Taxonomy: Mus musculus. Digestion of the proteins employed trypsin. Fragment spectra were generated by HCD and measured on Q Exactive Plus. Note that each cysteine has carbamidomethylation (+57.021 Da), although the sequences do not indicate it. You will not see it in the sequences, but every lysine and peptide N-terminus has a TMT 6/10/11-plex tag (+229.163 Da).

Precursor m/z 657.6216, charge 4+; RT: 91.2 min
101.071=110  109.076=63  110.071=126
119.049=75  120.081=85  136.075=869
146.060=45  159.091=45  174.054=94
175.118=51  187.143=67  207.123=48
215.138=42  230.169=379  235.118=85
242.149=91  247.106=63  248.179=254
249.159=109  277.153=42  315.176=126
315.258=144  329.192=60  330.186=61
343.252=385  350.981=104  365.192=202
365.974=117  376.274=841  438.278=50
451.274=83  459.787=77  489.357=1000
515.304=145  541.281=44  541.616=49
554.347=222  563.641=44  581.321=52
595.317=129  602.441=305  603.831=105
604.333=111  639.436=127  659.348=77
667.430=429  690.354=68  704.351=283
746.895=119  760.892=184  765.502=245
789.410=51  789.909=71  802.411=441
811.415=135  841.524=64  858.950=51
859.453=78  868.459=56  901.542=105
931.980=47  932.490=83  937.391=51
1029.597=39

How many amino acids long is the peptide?
Its length is 17 residues.

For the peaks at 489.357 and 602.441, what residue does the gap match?
Gap 113.084: leucine or isoleucine (L/I), residue mass 113.084.

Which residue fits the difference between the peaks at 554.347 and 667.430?
Peak-to-peak difference 113.083; matches leucine or isoleucine (L/I), residue mass 113.084.

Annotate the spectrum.
y1 +K: 376.274
y2 +L: 489.357
y3 +L: 602.441
y4 +Y: 765.502
y12++: 932.490
b1 +L: 343.252
b3 +PN: 554.347
b4 +I: 667.430
b6 +PH: 901.542
b6++: 451.274
b7 +Q: 1029.597
b7++: 515.304
b8++ +C: 595.317
b9++ +W[Dioxidation]: 704.351
b10++ +L: 760.892
b11++ +T: 811.415
b13++ +LQ: 931.980
b11-H2O++: 802.411
b12-H2O++: 858.950
b12-NH3++: 859.453
a1: 315.258
a4: 639.436
int LT-CO: 187.143
int PH-CO: 207.123
int LT: 215.138
int PH: 235.118
int LQ: 242.149
int YL-CO: 249.159
int YL: 277.153
imm Q: 101.071
imm H: 110.071
imm Y: 136.075
imm W: 159.091
intact tag: 230.169

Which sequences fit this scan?
LPNIPHQCW[Dioxidation]LTLQYLLK (good)

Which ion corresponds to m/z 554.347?
Ion: b3. m/z: 554.347. Corresponds to the first 3 residues (LPN), charge 1+.

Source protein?
Phosphatidylinositol 3-kinase regulatory subunit alpha (Pik3r1, P26450), residues 229 to 245.